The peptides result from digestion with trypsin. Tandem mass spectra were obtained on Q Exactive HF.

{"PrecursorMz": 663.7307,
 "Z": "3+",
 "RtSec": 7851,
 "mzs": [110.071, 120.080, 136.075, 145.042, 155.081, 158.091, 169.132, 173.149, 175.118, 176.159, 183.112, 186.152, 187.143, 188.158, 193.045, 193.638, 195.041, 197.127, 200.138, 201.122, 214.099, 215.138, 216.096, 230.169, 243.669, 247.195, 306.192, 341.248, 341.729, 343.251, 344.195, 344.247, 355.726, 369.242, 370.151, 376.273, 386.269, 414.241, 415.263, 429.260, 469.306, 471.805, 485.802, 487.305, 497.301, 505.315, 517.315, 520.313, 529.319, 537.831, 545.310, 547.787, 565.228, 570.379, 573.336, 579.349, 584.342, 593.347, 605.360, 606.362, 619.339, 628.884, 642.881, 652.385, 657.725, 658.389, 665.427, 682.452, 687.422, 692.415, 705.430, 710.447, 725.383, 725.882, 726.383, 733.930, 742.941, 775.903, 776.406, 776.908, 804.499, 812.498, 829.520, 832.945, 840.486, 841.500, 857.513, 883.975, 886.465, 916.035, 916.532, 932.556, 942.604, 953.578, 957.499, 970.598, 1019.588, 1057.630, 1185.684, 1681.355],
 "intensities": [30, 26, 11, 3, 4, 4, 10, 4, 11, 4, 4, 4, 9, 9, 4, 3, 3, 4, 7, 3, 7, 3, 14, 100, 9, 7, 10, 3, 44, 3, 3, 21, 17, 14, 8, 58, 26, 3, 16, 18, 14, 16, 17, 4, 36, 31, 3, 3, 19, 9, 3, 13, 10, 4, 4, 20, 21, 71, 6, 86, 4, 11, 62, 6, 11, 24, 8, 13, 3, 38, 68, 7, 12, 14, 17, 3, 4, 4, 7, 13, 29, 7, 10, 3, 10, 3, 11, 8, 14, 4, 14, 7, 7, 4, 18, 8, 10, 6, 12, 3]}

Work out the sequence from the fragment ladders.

The precursor m/z of 663.7307 at charge 3+ translates to a neutral mass of 1988.170 Da.

y series from the C-terminal end, starting value H2O + H+ (19.018):
y1 376.273: +357.255 = K(+229.16)
y2 505.315: +129.042 = E
y3 606.362: +101.047 = T
y4 705.430: +99.068 = V
y5 804.499: +99.069 = V
y6 932.556: +128.057 = Q
y7 1019.588: +87.032 = S
From the end of the y ladder to the whole peptide (MH+): 969.59 = a stretch of undetermined residues

Reading from the N-terminal end, the b series starts at a proton (1.007):
b1 386.269: +385.262 = R with the terminal +229.16
b? 710.447: +324.178 = a stretch of undetermined residues
b? 857.513: +147.066 = F
b? 970.598: +113.085 = L/I
b? 1057.630: +87.032 = S
b? 1185.684: +128.054 = Q

Partial sequence: (+229.16)-R{324.178}FLSQVVTEK(+229.16). L is written for L/I.

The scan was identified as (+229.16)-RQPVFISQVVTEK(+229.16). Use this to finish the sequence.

QPV weighs 324.180, for the gap of 324.178.
Calculated mass 1988.182 Da; observed 1988.170 Da.

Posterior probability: 99%
Annotated peaks:
- 376.273: y1
- 505.315: y2
- 606.362: y3
- 705.430: y4
- 804.499: y5
- 932.556: y6
- 1019.588: y7
- 386.269: b1
- 193.638: b1^2
- 306.192: b3^2
- 710.447: b4
- 355.726: b4^2
- 857.513: b5
- 429.260: b5^2
- 970.598: b6
- 485.802: b6^2
- 1057.630: b7
- 529.319: b7^2
- 1185.684: b8
- 593.347: b8^2
- 642.881: b9^2
- 692.415: b10^2
- 742.941: b11^2
- 487.305: y2-H2O
- 687.422: y4-H2O
- 497.301: b2-NH3
- 840.486: b5-NH3
- 953.578: b6-NH3
- 520.313: b7-H2O^2
- 584.342: b8-H2O^2
- 733.930: b11-H2O^2
- 682.452: a4
- 829.520: a5
- 942.604: a6
- 657.725: p-H2O^3
- 169.132: int(PV-CO)
- 183.112: int(IS-H2O)
- 197.127: int(PV)
- 201.122: int(IS)
- 216.096: int(SQ)
- 344.195: int(PVF)
- 120.080: imm F
- 230.169: cleaved tag